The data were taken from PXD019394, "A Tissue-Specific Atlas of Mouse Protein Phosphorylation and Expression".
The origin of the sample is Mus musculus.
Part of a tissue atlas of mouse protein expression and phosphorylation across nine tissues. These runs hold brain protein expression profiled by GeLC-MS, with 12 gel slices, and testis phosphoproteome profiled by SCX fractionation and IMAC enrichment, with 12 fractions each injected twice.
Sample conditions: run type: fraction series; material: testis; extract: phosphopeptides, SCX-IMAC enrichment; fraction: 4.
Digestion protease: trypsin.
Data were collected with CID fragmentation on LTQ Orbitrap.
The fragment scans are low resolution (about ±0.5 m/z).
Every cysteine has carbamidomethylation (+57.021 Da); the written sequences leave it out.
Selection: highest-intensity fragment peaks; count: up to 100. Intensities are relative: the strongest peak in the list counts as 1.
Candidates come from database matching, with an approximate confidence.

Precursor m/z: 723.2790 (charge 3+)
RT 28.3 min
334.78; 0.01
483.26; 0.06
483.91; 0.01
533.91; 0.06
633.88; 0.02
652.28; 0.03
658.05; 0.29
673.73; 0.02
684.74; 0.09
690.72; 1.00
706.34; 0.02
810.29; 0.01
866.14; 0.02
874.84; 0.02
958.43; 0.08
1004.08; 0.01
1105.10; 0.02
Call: T(+79.97)AS(+79.97)EGS(+79.97)EAETPEAPKQPAK
Confidence: 65%
Alternative assignments: T(+79.97)AS(+79.97)EGSEAET(+79.97)PEAPKQPAK 15%
Too few site-determining ions to place the modification firmly.
Neutral mass: 2166.815 Da
Interpreted peaks for the leading candidate:
483.26,y9++
533.91,y10++
690.72,p-H3PO4+++
866.14,y16-H2O++
958.43,y17++